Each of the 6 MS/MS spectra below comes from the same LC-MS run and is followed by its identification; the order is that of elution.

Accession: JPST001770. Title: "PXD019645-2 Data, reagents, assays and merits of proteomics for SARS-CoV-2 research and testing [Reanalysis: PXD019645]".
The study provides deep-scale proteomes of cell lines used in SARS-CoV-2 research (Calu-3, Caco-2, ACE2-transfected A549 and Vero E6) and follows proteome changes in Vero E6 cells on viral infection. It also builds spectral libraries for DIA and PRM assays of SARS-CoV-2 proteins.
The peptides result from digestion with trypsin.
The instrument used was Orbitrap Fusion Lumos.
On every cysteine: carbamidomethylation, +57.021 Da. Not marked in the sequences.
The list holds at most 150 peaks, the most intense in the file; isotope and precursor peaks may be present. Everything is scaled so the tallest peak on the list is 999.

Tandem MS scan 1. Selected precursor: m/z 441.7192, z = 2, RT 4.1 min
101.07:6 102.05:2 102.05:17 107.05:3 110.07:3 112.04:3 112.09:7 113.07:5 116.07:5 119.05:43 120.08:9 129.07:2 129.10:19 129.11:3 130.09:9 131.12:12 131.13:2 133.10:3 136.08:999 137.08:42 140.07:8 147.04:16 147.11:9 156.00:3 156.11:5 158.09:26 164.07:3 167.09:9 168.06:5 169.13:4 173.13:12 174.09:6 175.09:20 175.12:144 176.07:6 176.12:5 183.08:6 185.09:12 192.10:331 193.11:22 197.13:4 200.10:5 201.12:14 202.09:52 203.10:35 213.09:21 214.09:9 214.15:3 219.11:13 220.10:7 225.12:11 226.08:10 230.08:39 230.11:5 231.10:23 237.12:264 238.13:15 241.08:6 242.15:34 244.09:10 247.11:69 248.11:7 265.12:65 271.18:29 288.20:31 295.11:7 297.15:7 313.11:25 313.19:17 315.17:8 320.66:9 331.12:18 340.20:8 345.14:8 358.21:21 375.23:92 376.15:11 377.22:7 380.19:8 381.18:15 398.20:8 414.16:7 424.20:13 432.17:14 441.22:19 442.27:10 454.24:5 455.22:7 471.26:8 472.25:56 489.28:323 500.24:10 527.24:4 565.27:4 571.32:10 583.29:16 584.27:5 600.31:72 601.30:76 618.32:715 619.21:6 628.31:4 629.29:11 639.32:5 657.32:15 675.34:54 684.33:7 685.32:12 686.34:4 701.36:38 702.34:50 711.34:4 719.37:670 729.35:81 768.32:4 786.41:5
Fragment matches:
102.05: immonium E
112.09: immonium R-NH3
136.08: immonium Y
137.08: immonium Y isotope
158.09: y1-NH3
173.13: internal SL-CO
175.12: y1
176.12: y1 isotope
201.12: internal SL
203.10: internal TE-CO
213.09: internal TE-H2O
226.08: internal EN-H2O
231.10: internal TE
237.12: a2
238.13: a2 isotope
244.09: internal EN
247.11: b2-H2O
265.12: b2
271.18: y2-NH3
288.20: y2
297.15: internal NSL-H2O
313.11: internal ENS-H2O
315.17: internal NSL
331.12: internal ENS
345.14: internal TEN
358.21: y3-NH3
375.23: y3
376.15: b3-H2O
432.17: internal TENS
471.26: y4-H2O
472.25: y4-NH3
489.28: y4
600.31: y5-H2O
601.30: y5-NH3
618.32: y5
701.36: y6-H2O
702.34: y6-NH3
719.37: y6
Plausible peptides: {"YTENSLR": "99%"}
Modified residues: none | Mass error: -0.5 ppm | Matched intensity: 77% | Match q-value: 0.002

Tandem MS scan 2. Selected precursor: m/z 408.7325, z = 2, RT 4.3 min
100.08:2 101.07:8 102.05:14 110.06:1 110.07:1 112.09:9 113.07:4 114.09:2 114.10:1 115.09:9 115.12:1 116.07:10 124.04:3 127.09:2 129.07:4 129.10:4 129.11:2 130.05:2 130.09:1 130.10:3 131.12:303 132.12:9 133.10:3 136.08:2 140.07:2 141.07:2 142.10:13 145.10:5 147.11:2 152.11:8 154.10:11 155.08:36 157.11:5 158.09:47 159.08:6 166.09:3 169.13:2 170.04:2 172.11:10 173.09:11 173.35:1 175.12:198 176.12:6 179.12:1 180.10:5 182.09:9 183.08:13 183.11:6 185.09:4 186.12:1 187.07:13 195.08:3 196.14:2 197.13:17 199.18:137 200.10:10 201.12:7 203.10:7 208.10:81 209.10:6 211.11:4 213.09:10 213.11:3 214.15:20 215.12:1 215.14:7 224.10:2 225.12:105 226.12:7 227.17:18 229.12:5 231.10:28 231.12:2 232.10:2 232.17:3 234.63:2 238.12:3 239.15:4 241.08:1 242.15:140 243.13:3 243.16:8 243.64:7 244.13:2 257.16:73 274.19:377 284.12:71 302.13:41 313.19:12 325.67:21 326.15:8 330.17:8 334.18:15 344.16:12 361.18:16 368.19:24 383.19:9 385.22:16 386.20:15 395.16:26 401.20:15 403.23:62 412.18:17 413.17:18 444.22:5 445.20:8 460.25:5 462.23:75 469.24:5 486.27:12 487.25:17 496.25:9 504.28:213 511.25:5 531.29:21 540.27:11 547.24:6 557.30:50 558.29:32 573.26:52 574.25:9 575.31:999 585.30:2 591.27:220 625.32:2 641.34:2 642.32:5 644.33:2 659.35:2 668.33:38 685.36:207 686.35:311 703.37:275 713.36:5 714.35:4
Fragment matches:
101.07: immonium Q
102.05: immonium E
112.09: immonium R-NH3
129.11: immonium R
145.10: internal AT-CO
155.08: internal AT-H2O
157.11: y1-H2O
158.09: y1-NH3
172.11: internal QA-CO
173.09: internal AT
175.12: y1
176.12: y1 isotope
200.10: internal QA
201.12: internal EV-CO
203.10: internal TE-CO
211.11: internal EV-H2O
213.09: internal TE-H2O
214.15: a2
225.12: b2-NH3
226.12: b2-NH3 isotope
229.12: internal EV
231.10: internal TE
232.10: internal TE isotope
242.15: b2
243.64: y4-H2O 2+
257.16: y2-NH3
274.19: y2
284.12: internal ATE-H2O
302.13: internal ATE
313.19: b3
330.17: internal TEV
385.22: y3-H2O
386.20: y3-NH3
401.20: internal ATEV
403.23: y3
486.27: y4-H2O
487.25: y4-NH3
504.28: y4
557.30: y5-H2O
558.29: y5-NH3
575.31: y5
625.32: b6-NH3
685.36: y6-H2O
686.35: y6-NH3
703.37: y6
Plausible peptides: {"LQATEVR": "99%"}
Modified residues: none | Mass error: +0.4 ppm | Matched intensity: 71% | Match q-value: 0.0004

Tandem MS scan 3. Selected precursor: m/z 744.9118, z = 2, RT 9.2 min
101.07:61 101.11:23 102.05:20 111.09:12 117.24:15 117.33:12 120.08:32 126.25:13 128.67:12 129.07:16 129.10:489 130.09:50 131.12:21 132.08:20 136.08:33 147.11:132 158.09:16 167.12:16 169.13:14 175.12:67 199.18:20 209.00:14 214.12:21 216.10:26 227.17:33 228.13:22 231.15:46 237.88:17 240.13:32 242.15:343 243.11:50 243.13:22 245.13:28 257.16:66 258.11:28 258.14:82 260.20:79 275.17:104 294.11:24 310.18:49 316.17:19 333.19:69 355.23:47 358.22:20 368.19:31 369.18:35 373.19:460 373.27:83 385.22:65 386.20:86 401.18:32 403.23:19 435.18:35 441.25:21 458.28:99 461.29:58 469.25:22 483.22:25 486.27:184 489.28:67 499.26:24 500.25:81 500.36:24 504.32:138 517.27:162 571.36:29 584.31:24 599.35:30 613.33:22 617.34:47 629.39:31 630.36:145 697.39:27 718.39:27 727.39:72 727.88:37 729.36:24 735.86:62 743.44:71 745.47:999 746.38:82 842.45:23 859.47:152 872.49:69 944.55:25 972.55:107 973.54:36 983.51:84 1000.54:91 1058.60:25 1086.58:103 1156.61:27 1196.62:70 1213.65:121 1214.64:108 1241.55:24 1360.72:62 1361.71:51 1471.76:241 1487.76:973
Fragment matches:
101.07: immonium Q
101.11: a1
102.05: immonium E
120.08: immonium F
129.10: y1-H2O
130.09: y1-NH3
147.11: y1
214.12: internal GGV
257.16: y2-H2O
258.14: y2-NH3
275.17: y2
316.17: b3-NH3
333.19: b3
373.19: b4-NH3
385.22: y3-H2O
386.20: y3-NH3
403.23: y3
461.29: a5
489.28: b5
499.26: y4-H2O
500.25: y4-NH3
517.27: y4
613.33: y5-NH3
617.34: b6
630.36: y5
729.36: b7-NH3
842.45: b8-NH3
859.47: b8
872.49: y7
944.55: a9
972.55: b9
983.51: y8-NH3
1000.54: y8
1086.58: b10
1156.61: y10
1196.62: b11-H2O
1213.65: y11
1360.72: y12
Plausible peptides: {"KFGGVQELLNQQK": "99%"}
Modified residues: none | Mass error: -0.4 ppm | Matched intensity: 41% | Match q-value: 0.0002

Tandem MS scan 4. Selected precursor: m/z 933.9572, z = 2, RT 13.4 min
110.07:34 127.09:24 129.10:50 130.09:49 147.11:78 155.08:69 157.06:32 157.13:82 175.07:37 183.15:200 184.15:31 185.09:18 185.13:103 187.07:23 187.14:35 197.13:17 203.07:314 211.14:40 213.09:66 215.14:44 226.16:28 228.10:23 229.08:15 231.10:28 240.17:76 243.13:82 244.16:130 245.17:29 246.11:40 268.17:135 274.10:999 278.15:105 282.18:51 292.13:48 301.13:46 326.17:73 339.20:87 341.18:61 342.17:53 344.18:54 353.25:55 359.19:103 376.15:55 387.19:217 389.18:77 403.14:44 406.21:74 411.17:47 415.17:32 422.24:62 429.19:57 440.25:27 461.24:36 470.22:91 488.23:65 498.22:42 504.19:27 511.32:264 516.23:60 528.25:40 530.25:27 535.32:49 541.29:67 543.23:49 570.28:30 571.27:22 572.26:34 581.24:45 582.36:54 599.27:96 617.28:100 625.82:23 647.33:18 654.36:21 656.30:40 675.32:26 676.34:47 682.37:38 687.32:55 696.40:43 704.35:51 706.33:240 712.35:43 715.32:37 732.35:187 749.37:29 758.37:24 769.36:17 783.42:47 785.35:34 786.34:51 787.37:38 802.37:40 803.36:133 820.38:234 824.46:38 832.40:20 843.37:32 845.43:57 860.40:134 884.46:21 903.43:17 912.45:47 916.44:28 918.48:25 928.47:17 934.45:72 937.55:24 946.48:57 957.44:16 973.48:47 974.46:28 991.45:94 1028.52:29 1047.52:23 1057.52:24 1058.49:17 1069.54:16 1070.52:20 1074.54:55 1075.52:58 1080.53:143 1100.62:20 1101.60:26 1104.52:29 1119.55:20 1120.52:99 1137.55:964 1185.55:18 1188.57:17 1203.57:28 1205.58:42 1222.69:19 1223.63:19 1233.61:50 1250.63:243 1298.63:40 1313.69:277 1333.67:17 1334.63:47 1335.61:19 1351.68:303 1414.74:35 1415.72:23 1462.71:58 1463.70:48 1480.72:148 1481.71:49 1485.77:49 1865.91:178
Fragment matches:
110.07: immonium H
129.10: y1-H2O
130.09: y1-NH3
147.11: y1
157.13: internal AL-CO
175.07: a2
185.13: internal AL
187.07: internal DA
187.14: internal TL-CO
197.13: internal TL-H2O
203.07: b2
213.09: internal ET-H2O
215.14: internal TL
231.10: internal ET
243.13: internal LE
246.11: a3
274.10: b3
278.15: y2
292.13: internal YQ
301.13: internal HY
326.17: internal LET-H2O
344.18: internal LET
359.19: a4
387.19: b4
389.18: y3-NH3
406.21: y3
429.19: internal HYQ
488.23: a5
498.22: b5-H2O
516.23: b5
543.23: internal NHYQ
599.27: b6-H2O
625.82: y10 2+
676.34: y11 2+
706.33: y5
712.35: b7-H2O
732.35: y12-NH3 2+
820.38: y6
916.44: b9-H2O
1080.53: y8
1120.52: y9-NH3
1137.55: y9
1233.61: y10-NH3
1250.63: y10
1298.63: b12
1333.67: y11-H2O
1351.68: y11
1462.71: y12-H2O
1463.70: y12-NH3
1480.72: y12
Plausible peptides: {"SDALETLGFLNHYQMK": "99%"}
Modified residues: none | Mass error: +0.9 ppm | Matched intensity: 55% | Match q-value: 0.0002
Probably co-isolated: IGPIATPDYIQNAPGLPK (2+, m/z 933.01): y2 244.16, b3 268.17, y5 511.32, y6 582.36, y7 696.40, y8 824.46, b9 928.47, y9 937.55

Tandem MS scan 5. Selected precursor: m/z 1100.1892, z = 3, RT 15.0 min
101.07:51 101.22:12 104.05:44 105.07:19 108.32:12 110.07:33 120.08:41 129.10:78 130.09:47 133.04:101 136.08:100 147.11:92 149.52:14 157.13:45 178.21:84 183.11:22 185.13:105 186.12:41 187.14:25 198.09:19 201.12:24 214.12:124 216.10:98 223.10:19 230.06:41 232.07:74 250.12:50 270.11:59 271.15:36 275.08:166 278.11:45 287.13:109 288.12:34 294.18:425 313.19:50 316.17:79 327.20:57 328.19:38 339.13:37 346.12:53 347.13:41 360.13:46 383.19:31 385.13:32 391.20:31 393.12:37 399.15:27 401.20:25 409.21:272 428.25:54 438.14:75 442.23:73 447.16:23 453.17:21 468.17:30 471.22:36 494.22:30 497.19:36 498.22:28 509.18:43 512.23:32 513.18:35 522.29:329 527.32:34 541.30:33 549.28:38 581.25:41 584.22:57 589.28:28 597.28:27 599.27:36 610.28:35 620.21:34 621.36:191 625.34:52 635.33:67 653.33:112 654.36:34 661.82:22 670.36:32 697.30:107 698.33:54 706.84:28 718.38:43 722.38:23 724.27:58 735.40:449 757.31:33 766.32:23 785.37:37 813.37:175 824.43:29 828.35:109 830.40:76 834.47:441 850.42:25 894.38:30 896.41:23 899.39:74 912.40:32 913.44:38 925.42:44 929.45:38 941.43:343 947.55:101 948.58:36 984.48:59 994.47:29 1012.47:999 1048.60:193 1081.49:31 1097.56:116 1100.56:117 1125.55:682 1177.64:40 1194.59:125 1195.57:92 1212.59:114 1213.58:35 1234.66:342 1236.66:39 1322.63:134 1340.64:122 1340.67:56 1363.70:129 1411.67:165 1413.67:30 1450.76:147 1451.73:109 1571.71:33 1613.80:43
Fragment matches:
101.07: immonium Q
104.05: immonium M
110.07: immonium H
120.08: immonium F
129.10: y1-H2O
130.09: y1-NH3
133.04: immonium C(cam)
136.08: immonium Y
147.11: y1
157.13: a2
183.11: internal LS-H2O
185.13: b2
186.12: internal VN-CO
198.09: internal SQ-H2O
201.12: internal LS
214.12: internal VN
216.10: internal SQ
232.07: internal AC
250.12: internal NY-CO
270.11: internal GET-H2O
275.08: internal CN
278.11: internal NY
287.13: internal SQA
288.12: internal GET
294.18: y2
313.19: internal QAL
316.17: b3
327.20: internal IVN
328.19: internal VLD
346.12: internal ACN
360.13: internal CQA
385.13: internal SHC
391.20: y3-H2O
401.20: internal GETI
409.21: y3
438.14: internal CNY
442.23: internal NVLD
447.16: internal SQAC
471.22: b8 2+
497.19: internal HCQA
498.22: b9-NH3 2+
509.18: internal ACNY
513.18: internal SHCQ
522.29: y4
621.36: y5
635.33: b6-H2O
661.82: b12-H2O 2+
718.38: y6-NH3
735.40: y6
813.37: b7
834.47: y7
913.44: a8
941.43: b8
947.55: y8
984.48: a9
1012.47: b9
1048.60: y9
1097.56: a10
1125.55: b10
1177.64: y10
1194.59: b11-H2O
1195.57: b11-NH3
1212.59: b11
1234.66: y11
1322.63: b12-H2O
1340.64: b12
1363.70: y12
1411.67: b13
1571.71: b14
1613.80: y14
Plausible peptides: {"LAMLSHCQALSQACNYSEGETIVNVLDFK": "99%"}
Modified residues: only the fixed ones | Mass error: -0.3 ppm | Matched intensity: 76% | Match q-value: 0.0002

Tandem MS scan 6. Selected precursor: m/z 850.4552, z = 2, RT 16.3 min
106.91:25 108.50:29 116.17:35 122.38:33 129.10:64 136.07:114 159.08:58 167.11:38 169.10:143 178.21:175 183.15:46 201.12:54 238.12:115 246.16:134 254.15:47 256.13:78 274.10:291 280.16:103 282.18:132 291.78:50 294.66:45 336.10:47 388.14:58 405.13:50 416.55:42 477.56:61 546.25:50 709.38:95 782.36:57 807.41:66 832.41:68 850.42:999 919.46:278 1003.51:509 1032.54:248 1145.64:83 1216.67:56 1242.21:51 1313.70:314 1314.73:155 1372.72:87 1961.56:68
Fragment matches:
159.08: b2
274.10: b3
282.18: internal LPA
832.41: y6
919.46: y7
1032.54: y8
1145.64: y9
1216.67: y10
1313.70: y11
Plausible peptides: {"SADLPAIISTWQELR": "99%"}
Modified residues: none | Mass error: +1.0 ppm | Matched intensity: 29% | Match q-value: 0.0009